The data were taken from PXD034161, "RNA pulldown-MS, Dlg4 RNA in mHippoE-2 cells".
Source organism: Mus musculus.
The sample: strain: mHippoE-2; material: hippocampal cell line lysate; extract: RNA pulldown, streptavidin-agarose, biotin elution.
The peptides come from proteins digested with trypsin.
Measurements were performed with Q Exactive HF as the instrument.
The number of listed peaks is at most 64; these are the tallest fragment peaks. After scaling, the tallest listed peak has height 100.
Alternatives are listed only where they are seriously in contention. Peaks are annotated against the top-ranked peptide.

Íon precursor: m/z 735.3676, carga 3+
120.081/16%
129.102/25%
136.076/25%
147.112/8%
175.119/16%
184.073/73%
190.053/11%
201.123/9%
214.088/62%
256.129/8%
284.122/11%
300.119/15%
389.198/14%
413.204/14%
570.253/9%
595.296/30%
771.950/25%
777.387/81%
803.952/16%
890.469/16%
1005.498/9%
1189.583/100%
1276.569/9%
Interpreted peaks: 175.119 = y1 +R, 777.387 = y6, 389.198 = y6 2+, 890.469 = y7 +L, 1005.498 = y8 +D, 1189.583 = y10 +PS, 595.296 = y10 2+, 284.122 = b3-H2O, 570.253 = b7-H2O, 300.119 = internal PSD, 413.204 = internal PSDL, 136.076 = Imm-Y
Peptide call: DSVGAASVNLTPSDLPQDVYR
Confidence in the match: 0.90
Calculated mass: 2203.0757 Da
Intensity explained: 57%
Bond coverage: 5 of 20
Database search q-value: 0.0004
Source protein: DNA-directed RNA polymerase, mitochondrial (Polrmt, Q8BKF1)
Protein positions: 908-928